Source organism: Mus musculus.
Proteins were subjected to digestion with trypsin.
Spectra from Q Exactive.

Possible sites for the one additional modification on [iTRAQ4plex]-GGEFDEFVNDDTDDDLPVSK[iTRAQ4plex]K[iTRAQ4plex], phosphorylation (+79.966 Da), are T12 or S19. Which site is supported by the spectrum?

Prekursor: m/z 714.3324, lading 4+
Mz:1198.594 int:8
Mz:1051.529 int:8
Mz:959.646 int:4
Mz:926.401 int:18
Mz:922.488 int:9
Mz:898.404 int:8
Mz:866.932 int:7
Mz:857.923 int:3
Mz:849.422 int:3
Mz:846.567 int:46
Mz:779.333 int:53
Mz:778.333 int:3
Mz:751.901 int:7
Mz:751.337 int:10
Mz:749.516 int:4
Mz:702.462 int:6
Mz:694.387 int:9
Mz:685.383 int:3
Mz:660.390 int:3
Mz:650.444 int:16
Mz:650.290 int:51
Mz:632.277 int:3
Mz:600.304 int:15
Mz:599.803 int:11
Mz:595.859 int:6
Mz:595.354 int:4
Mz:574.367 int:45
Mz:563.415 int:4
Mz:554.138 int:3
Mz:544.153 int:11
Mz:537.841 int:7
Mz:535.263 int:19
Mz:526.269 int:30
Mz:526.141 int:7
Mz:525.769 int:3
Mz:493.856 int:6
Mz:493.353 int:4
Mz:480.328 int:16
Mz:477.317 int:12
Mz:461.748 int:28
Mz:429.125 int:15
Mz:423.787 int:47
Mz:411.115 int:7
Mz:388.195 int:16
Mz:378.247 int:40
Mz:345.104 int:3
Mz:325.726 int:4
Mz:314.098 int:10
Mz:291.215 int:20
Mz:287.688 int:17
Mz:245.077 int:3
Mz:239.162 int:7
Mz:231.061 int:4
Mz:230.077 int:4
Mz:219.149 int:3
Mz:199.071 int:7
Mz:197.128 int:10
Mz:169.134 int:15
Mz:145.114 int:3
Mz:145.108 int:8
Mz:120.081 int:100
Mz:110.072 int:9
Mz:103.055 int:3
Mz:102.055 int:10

Site: T12. Peptide: [iTRAQ4plex]-GGEFDEFVNDDT[Phospho]DDDLPVSK[iTRAQ4plex]K[iTRAQ4plex]. Agreement with y5^2+ at 423.787, y6^2+ at 480.328 and y5 at 846.567 is found for T12 but not for S19.

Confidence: near certain
Peaks accounted for: F immonium (120.08), b6 (779.33), b5 (650.29), y5^2+ (423.79), y5 (846.57), y1 (291.22), b4 (535.26), b7 (926.40), y6^2+ (480.33), b3 (388.20), y3 (650.44), internal PV-28 (169.13), E immonium (102.06), internal PV (197.13), a6 (751.34), y10-98^2+ (694.39), tag ion (145.11), a7 (898.40), y7^2+ (537.84), y11-98^2+ (751.90), y6 (959.65), internal ND (230.08), y3^2+ (325.73), y2 (563.42), internal DD (231.06), y8^2+ (595.35), y4 (749.52), internal DE (245.08), internal NDD (345.10), b5-18 (632.28)